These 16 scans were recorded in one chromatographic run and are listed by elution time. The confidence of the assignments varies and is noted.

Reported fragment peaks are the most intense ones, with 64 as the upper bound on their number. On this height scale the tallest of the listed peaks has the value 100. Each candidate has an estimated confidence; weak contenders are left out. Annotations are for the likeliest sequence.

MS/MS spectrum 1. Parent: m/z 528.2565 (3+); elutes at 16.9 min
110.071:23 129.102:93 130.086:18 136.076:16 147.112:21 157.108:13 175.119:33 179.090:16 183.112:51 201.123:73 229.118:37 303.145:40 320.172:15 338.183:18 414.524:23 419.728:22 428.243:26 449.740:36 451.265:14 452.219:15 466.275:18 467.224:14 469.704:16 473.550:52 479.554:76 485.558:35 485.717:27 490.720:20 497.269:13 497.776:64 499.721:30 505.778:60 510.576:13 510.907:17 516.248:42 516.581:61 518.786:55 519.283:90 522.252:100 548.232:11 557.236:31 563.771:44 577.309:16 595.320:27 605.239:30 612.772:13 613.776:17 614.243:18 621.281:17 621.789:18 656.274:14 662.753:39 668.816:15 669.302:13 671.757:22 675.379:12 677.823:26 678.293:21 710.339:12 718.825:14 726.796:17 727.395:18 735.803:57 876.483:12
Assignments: none
Candidate: no reliable match

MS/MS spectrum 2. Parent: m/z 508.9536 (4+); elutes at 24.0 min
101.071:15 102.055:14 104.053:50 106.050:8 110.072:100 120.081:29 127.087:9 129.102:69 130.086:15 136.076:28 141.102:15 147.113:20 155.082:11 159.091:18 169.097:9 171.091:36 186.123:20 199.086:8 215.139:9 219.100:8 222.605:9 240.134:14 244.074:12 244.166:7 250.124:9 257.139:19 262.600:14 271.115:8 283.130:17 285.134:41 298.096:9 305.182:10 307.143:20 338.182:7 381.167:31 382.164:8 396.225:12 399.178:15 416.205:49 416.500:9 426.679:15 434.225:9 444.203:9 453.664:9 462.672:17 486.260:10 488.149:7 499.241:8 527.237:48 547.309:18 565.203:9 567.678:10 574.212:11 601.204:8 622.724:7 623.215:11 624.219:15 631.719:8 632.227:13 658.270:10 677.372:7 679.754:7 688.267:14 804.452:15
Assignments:
101.07: imm(Q)
102.06: imm(E)
104.05: imm(M)
110.07: imm(H)
120.08: imm(F)
129.10: y1-H2O
130.09: y1-NH3
136.08: imm(Y)
147.11: y1
222.61: y3++
257.14: a2
271.12: y4-NH3++
285.13: b2
298.10: int. HC(+57.02)
307.14: y2
381.17: b3-H2O
399.18: b3
444.20: y3
453.66: b7-H2O++
462.67: b7++
499.24: a4
527.24: b4
622.72: y10-H2O++
623.22: y10-NH3++
631.72: y10++
658.27: b5
679.75: y11-NH3++
688.27: y11++
Candidate: HFNQMLDYTSAENHC(+57.02)K + a calcium ion in place of two protons (+37.947 Da) (site open), strong, 90%

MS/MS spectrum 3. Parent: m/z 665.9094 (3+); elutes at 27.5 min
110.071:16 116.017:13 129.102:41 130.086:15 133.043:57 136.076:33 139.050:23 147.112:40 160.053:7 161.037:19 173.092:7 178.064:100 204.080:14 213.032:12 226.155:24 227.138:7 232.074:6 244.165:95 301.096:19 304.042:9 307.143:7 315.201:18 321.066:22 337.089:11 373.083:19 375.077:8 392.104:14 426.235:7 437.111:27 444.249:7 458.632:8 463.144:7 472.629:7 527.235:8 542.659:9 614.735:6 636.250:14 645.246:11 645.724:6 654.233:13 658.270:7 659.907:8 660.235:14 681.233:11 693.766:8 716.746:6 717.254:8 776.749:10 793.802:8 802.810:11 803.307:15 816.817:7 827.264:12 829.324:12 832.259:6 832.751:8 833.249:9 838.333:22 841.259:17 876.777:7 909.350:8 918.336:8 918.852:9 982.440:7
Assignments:
129.10: y1-H2O
130.09: y1-NH3
133.04: a1
147.11: y1
226.16: y2-H2O
227.14: y2-NH3
244.17: y2
315.20: y3
321.07: b2
392.10: b3
426.24: y4-H2O
444.25: y4
463.14: b4
659.91: precursor-H2O+++
660.24: precursor-NH3+++
793.80: y14-H2O++
802.81: y14++
803.31: y14++ 13C
829.32: y15-H2O++
838.33: y15++
909.35: y16-H2O++
918.34: y16++
Candidate: C(+57.02)C(+57.02)AAEDQAAC(+57.02)FTEEAPK with a calcium ion in place of two protons (+37.947 Da) (unlocalised), strong, 90%

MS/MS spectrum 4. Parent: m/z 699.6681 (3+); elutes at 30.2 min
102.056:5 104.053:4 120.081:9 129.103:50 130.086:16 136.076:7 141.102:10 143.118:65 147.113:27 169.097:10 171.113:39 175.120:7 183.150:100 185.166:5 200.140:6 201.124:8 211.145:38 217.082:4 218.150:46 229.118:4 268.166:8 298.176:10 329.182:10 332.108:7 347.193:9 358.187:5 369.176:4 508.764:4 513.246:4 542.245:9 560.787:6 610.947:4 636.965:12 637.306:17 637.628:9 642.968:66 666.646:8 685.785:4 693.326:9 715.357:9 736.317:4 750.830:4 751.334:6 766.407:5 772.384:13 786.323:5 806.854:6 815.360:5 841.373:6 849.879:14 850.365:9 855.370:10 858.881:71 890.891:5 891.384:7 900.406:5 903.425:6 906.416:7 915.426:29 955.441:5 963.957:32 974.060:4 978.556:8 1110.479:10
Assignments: none
Candidate: not identified

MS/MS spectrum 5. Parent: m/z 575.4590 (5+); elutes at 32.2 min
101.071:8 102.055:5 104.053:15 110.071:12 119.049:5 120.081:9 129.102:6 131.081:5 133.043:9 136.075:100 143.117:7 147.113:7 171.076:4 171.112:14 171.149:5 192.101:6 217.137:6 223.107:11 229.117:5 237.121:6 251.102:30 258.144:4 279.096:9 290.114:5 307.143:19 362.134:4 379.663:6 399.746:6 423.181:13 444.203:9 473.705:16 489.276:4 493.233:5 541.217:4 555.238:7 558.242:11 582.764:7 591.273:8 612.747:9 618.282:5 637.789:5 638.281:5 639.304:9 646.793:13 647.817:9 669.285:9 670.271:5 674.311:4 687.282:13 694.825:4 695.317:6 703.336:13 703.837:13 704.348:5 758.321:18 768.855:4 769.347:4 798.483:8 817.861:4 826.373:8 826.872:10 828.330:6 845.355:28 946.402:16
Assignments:
101.07: imm(Q)
102.06: imm(E)
104.05: imm(M)
110.07: imm(H)
120.08: imm(F)
129.10: y1-H2O
133.04: imm(C(cam))
136.08: imm(Y)
143.12: a2
147.11: y1
171.11: b2
223.11: int. SY-CO
229.12: int. LD
251.10: int. SY
258.14: b3
279.10: int. DY
290.11: y2-NH3
307.14: y2
379.66: y6++
423.18: y7++
444.20: y3
473.71: y8++
541.22: y4-NH3
555.24: y9++
558.24: y4
612.75: y10++
639.30: b10++
669.29: y11++
687.28: y5
694.83: b11-NH3++
703.34: b11++
703.84: b11++ 13C
758.32: y6
768.86: b12++
828.33: y7-NH3
845.36: y7
946.40: y8
Candidate: LGSYC(+57.02)IK(+57.02)HFNQMLDYTSAENHC(+57.02)K, weak, 40% / LGSYC(+57.02)IKH(+57.02)FNQMLDYTSAENHC(+57.02)K, very weak, 30%

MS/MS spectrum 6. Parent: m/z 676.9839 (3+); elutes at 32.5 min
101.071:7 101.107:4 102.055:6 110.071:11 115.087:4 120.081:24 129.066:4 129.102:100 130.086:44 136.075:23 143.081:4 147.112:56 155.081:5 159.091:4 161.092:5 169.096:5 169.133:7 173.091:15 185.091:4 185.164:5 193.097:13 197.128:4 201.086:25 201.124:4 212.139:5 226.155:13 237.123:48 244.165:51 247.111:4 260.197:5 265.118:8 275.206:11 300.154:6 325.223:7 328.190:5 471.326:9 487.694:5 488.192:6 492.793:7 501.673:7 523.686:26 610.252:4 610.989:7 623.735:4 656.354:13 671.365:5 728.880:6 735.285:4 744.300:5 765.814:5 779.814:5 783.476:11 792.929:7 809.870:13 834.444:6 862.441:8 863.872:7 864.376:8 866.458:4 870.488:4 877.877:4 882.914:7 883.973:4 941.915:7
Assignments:
101.11: imm(K)
110.07: imm(H)
120.08: imm(F)
129.10: y1-H2O
130.09: y1-NH3
136.08: imm(Y)
147.11: y1
155.08: int. PG
159.09: imm(W)
169.10: int. AP
169.13: int. PV-CO
185.09: int. SP
197.13: int. PV
201.12: int. LS
237.12: a2
247.11: b2-H2O
265.12: b2
275.21: y2
325.22: int. PVK
471.33: y4
523.69: b8++
623.74: b10++
735.29: b13-H2O++
744.30: b13++
779.81: b14++
783.48: y8
870.49: y9
877.88: b16++
882.91: y16++
941.92: b17++
Candidate: TYFSHWADLSPGSAPVKK with a calcium ion in place of two protons (+37.947 Da) (unlocalised), weak, 40%

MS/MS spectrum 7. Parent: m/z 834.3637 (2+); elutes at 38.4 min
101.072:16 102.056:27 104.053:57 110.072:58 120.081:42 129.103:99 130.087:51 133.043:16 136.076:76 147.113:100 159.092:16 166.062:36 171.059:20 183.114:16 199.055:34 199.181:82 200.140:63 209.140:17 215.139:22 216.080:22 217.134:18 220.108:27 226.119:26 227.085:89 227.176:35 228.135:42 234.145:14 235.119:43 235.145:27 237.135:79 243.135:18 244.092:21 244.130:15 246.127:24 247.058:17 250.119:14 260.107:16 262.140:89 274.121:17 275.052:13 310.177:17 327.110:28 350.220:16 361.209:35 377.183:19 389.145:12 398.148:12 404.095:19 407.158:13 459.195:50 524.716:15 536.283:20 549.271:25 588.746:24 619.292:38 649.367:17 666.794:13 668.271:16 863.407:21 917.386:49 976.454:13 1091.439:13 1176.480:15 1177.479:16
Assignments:
101.07: imm(Q)
102.06: imm(E)
104.05: imm(M)
120.08: imm(F)
129.10: y1-H2O
130.09: y1-NH3
147.11: y1
244.13: y2-H2O
260.11: int. AGM
262.14: y2
361.21: y3
549.27: y5
1176.48: b11
1177.48: b11 13C
Candidate: MPQAS(-18.01)FQEM(+15.99)AGMVDK, very weak, 15% / M(+15.99)PQAS(-18.01)FQEMAGMVDK, very weak, 10%

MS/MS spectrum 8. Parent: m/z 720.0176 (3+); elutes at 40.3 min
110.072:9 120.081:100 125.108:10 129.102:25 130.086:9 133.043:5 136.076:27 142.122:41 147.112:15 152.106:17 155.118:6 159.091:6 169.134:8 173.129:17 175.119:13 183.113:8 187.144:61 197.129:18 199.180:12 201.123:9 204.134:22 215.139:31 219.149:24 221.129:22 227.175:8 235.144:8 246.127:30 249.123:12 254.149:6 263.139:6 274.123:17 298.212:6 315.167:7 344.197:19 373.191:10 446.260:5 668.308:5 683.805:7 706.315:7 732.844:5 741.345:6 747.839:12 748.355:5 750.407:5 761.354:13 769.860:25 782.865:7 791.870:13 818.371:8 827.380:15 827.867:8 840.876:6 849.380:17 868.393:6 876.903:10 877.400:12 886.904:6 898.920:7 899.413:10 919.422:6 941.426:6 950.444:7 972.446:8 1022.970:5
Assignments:
110.07: imm(H)
120.08: imm(F)
129.10: y1-H2O
130.09: y1-NH3
136.08: imm(Y)
147.11: y1
173.13: int. SI-CO
183.11: int. SI-H2O
187.14: a2
197.13: b2-H2O
199.18: int. II-CO
201.12: int. SI
204.13: y2
215.14: b2
221.13: int. TF-CO
227.18: int. II
249.12: int. TF
344.20: b3-H2O
732.84: y13-NH3++
741.35: y7
782.87: y14-H2O++
791.87: y14++
840.88: y15-NH3++
849.38: y15++
898.92: y16++
972.45: y17++
1022.97: y18++
Candidate: LTFVDTPTIYEHGSIIEGK with a calcium ion in place of two protons (+37.947 Da) (unlocalised), weak, 40%

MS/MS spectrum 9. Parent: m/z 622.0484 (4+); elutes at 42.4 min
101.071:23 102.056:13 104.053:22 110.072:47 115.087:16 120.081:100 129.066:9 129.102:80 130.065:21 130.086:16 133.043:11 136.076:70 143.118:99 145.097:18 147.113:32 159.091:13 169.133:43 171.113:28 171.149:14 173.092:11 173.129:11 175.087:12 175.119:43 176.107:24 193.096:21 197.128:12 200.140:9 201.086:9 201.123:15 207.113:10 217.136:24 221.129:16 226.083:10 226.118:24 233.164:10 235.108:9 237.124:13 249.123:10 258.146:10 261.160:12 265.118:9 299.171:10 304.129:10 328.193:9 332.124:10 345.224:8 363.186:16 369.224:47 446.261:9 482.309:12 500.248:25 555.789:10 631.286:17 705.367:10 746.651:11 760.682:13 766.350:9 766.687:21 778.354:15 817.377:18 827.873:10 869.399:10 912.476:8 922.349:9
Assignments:
101.07: imm(Q)
102.06: imm(E)
104.05: imm(M)
110.07: imm(H)
129.10: y1-H2O
130.09: y1-NH3
136.08: imm(Y)
143.12: a2
147.11: y1
171.11: b2
173.09: y3-H2O++
258.15: y2-H2O
299.17: b3
363.19: y3
500.25: y4
631.29: y5
778.35: b14++
Candidate: AVQNLDDIKNAYTALSVMHSEK + a calcium ion in place of two protons (+37.947 Da) (site open), weak, 40%

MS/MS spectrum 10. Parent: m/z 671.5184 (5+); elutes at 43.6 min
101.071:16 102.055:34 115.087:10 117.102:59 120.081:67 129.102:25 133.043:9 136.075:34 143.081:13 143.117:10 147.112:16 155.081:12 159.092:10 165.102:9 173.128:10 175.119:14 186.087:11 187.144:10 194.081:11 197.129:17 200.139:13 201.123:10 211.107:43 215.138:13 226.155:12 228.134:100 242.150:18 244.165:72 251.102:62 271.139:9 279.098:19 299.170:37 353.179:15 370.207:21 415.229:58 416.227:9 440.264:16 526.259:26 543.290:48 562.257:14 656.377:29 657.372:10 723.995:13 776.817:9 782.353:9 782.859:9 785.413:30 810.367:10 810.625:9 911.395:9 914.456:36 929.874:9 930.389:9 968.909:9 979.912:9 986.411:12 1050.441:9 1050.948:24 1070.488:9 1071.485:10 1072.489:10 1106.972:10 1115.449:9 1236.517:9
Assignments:
101.07: imm(Q)
102.06: imm(E)
115.09: int. AA-CO
129.10: y1-H2O
136.08: imm(Y)
143.08: int. AA
147.11: y1
155.08: int. GP
173.13: int. SL-CO
186.09: int. GQ
200.14: a2
201.12: int. SL
211.11: b2-NH3
226.16: y2-H2O
228.13: b2
242.15: int. LQ
244.17: y2
251.10: int. DY-CO
271.14: int. QAA
279.10: int. DY
299.17: b3
353.18: b4-NH3
370.21: b4
415.23: y4
526.26: y5-NH3
543.29: y5
656.38: y6
724.00: y20+++
785.41: y7
914.46: y8
Candidate: VQAAVGPMTESLGEGQGQAAKDYIEELQGNPK with a calcium ion in place of two protons (+37.947 Da) (unlocalised), weak, 40%

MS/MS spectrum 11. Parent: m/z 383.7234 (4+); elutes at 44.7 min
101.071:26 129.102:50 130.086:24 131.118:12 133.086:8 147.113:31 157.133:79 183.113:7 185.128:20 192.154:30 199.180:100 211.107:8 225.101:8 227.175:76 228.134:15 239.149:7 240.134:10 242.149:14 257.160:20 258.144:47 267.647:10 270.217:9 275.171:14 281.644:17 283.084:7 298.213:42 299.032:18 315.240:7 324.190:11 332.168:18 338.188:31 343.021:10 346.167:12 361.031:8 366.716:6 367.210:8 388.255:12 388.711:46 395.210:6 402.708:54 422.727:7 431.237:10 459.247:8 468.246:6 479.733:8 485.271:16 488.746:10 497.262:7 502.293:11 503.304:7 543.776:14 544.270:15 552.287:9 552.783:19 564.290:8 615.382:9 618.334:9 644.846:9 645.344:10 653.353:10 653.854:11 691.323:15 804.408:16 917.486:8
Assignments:
101.07: imm(Q)
129.10: y1-H2O
130.09: y1-NH3
147.11: y1
199.18: a2
227.18: b2
257.16: y2-H2O
258.14: y2-NH3
270.22: a3
275.17: y2
298.21: b3
388.26: y3
485.27: y4-NH3
502.29: y4
552.78: y9-NH3++
615.38: y5
644.85: y11-NH3++
645.34: y11-NH3++ 13C
653.35: y11++
653.85: y11++ 13C
Candidate: IIAIQNEILNLQK + a sodium ion in place of a proton (+21.982 Da) (site open), strong, 90%

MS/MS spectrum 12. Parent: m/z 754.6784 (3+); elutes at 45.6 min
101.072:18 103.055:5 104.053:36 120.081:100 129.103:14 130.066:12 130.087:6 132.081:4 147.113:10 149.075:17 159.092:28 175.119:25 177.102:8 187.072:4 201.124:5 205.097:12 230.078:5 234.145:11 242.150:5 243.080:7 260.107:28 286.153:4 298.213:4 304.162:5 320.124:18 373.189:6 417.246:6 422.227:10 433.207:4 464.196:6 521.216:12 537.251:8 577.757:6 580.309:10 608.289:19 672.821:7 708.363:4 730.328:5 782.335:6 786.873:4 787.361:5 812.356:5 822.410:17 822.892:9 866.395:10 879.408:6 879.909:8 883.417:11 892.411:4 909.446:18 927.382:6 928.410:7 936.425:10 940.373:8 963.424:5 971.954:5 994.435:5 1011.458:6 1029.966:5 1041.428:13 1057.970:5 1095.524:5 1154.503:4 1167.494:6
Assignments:
101.07: imm(Q)
120.08: imm(F)
159.09: imm(W)
175.12: y1
177.10: a2
187.07: int. DA
205.10: b2
286.15: y2-H2O
304.16: y2
320.12: b3
417.25: y3
580.31: y4
708.36: y5
730.33: y11++
786.87: y12++
822.41: y6
879.41: y14++
879.91: y14++ 13C
892.41: y7-NH3
909.45: y7
936.43: y15++
940.37: b9
963.42: y16-NH3++
971.95: y16++
1057.97: y18++
1095.52: y8
1167.49: b11
Candidate: FGDANNAIDLNWSNQYLER with a sodium ion in place of a proton (+21.982 Da); the site is not settled, strong, 90%

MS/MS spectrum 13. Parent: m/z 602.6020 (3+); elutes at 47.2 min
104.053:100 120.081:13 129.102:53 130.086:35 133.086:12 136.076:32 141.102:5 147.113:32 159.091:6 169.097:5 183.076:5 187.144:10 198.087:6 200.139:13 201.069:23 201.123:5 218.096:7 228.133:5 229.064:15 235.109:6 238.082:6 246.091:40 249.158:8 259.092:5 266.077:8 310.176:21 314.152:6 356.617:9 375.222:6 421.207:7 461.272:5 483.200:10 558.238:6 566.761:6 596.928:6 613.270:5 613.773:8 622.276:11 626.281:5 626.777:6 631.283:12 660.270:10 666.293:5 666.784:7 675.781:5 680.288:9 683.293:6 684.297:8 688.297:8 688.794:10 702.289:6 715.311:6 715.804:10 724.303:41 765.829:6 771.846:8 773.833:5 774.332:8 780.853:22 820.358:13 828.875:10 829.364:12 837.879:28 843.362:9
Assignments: none
Candidate: no confident match

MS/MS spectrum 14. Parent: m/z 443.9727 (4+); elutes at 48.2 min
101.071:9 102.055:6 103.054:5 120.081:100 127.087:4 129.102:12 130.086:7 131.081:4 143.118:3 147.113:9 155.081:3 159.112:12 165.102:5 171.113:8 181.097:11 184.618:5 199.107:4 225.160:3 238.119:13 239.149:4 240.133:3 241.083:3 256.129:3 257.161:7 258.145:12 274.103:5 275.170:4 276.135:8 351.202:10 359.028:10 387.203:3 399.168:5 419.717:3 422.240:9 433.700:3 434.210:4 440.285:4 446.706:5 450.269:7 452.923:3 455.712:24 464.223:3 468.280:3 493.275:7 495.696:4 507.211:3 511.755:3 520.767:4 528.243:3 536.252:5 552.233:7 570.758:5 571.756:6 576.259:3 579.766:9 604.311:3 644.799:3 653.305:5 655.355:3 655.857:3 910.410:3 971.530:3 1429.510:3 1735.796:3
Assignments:
101.07: imm(Q)
102.06: imm(E)
120.08: imm(F)
127.09: int. GP-CO
129.10: y1-H2O
130.09: y1-NH3
143.12: a2
147.11: y1
155.08: int. GP
171.11: b2
181.10: int. PT-H2O
199.11: int. PT
238.12: int. GPT-H2O
256.13: int. GPT
257.16: y2-H2O
258.15: y2-NH3
275.17: y2
276.14: int. FQ
351.20: b4-H2O
422.24: y3
440.29: a5
450.27: b5-H2O
468.28: b5
493.28: y4
536.25: y9++
570.76: y10-H2O++
579.77: y10++
604.31: y5-H2O
644.80: y11-NH3++
653.31: y11++
Candidate: LGPTVFSADIQEAFQK plus a sodium ion in place of a proton (+21.982 Da), site not determined, strong, 90%

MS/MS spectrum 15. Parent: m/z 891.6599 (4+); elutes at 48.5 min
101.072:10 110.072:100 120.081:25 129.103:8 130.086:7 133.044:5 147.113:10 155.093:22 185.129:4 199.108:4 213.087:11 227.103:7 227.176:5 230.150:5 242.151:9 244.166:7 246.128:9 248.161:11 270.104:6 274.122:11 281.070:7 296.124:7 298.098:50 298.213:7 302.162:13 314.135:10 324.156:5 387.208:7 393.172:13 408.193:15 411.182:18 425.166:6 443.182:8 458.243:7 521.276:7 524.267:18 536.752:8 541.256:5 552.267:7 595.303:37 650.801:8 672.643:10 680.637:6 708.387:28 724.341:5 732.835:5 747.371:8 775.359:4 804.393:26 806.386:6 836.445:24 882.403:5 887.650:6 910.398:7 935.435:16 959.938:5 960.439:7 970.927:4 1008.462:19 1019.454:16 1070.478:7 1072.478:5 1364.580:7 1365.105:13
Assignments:
101.07: imm(Q)
110.07: imm(H)
120.08: imm(F)
129.10: y1-H2O
130.09: y1-NH3
133.04: imm(C(cam))
147.11: y1
185.13: int. LA
199.11: int. TP
227.10: int. PE
227.18: int. IL
230.15: y2-H2O
242.15: int. IQ
246.13: int. C(+57.02)I-CO
248.16: y2
270.10: a2
274.12: int. C(+57.02)I
298.10: b2
298.21: int. ILA
324.16: int. PPE
387.21: int. C(+57.02)IL
393.17: b3-H2O
408.19: y3
411.18: b3
458.24: b8-H2O++
521.28: y4
524.27: b4
536.75: y9++
552.27: int. PPELD
595.30: b5
650.80: b11++
672.64: y18+++
708.39: b6
724.34: b12++
732.84: y13++
747.37: y6
804.39: y7
836.45: b7
935.44: y8
959.94: y17++
960.44: y17++ 13C
1008.46: y18++
Candidate: HC(+57.02)ILAIQPDTEFTPPELDASSFHMGPELC(+57.02)TK with a sodium ion in place of a proton (+21.982 Da); the site is not settled, strong, 90%

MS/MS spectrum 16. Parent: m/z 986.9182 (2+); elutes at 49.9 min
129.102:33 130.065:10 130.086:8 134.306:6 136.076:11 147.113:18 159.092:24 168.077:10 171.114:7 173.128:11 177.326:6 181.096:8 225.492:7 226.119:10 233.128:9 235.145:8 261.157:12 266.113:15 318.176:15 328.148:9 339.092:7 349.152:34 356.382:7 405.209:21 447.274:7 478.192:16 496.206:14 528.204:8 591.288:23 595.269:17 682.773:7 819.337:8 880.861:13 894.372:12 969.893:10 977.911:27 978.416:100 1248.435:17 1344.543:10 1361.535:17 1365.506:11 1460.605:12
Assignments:
129.10: y1-H2O
130.09: y1-NH3
147.11: y1
159.09: imm(W)
168.08: b2-H2O
261.16: y2
266.11: b3-NH3
318.18: y3
328.15: int. PTE
405.21: y4
496.21: b5-NH3
591.29: y5
595.27: b6-NH3
894.37: y15++
977.91: precursor-H2O++
978.42: precursor-NH3++
1344.54: y11-NH3
1361.54: y11
1365.51: b12-NH3
1460.61: y12
Candidate: QGPTEVLMEMEDWSGNK with a sodium ion in place of a proton (+21.982 Da); the site is not settled, strong, 90%

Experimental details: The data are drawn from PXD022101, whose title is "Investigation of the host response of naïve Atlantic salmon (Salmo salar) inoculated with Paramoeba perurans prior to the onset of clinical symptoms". The material is from Salmo salar. Naive Atlantic salmon were challenged with the amoeba Paramoeba perurans, the cause of amoebic gill disease, and gill and serum were sampled from unchallenged controls and at 2, 3, 4, 7, 9, 11 and 14 days post-inoculation (four fish per timepoint). Label-free proteomics compared each timepoint with naive controls to characterise the early host immune response. This deposit holds serum runs only. Recorded for this sample: material: blood serum. The enzyme used for digestion was trypsin. The spectra come from Q Exactive, and fragmentation was by HCD.